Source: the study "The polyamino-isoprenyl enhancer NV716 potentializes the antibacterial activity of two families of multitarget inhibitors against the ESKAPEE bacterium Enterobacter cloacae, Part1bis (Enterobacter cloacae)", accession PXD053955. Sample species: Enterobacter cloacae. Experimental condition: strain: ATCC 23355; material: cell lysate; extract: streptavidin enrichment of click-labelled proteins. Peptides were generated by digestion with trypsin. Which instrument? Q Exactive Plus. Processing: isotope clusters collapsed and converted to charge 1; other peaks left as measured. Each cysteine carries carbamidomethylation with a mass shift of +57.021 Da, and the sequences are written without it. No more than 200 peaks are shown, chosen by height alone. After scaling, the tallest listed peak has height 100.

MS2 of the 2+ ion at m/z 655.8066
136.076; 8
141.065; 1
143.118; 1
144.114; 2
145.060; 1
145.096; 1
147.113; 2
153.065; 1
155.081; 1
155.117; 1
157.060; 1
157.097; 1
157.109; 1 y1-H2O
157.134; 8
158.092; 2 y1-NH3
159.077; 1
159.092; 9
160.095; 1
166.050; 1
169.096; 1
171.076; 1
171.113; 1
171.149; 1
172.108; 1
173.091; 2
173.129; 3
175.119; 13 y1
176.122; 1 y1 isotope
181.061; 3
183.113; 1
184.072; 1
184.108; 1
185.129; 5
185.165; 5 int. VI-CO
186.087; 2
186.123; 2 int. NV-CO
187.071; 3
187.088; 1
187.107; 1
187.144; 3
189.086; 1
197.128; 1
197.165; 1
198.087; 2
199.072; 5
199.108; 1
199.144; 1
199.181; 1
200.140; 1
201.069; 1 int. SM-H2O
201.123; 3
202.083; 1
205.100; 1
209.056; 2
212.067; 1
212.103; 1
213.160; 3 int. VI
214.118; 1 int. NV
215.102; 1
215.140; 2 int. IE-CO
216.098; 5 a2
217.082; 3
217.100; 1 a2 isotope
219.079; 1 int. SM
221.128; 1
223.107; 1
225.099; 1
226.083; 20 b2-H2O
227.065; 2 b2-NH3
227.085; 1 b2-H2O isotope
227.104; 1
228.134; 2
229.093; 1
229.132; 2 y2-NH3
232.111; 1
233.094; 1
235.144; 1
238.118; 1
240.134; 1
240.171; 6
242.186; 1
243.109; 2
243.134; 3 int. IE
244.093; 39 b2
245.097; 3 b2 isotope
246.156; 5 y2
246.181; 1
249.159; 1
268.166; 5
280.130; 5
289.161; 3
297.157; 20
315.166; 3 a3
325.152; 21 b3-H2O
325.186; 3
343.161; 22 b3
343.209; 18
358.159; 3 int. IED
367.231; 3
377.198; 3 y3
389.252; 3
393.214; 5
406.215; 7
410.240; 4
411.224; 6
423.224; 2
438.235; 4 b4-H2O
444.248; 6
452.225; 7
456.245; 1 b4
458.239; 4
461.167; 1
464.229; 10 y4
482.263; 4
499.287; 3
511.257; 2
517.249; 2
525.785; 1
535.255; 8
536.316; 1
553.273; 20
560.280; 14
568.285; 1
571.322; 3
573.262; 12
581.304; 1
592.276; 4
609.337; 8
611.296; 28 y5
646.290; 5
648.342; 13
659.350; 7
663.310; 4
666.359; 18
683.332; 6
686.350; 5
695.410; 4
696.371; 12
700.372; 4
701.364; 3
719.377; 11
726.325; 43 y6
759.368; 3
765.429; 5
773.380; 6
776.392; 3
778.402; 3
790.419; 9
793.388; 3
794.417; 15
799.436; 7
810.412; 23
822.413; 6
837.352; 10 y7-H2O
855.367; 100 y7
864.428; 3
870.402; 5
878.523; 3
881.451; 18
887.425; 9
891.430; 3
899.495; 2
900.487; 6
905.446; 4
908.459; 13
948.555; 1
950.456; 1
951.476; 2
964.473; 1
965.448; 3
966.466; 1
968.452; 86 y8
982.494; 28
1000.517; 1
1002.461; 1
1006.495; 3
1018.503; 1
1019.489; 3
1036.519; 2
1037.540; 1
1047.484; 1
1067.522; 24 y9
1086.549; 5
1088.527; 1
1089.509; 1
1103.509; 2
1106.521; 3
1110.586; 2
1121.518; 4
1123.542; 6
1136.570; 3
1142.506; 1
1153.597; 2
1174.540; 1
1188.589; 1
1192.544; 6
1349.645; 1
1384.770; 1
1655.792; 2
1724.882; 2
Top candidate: ENVIEDFSMAR
Est. probability: 99%
Modifications: none
Monoisotopic mass: 1309.5973 Da
Matched intensity: 43%
Bonds covered: 9 of 10
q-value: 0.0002
Measured neutral mass: 1309.599 Da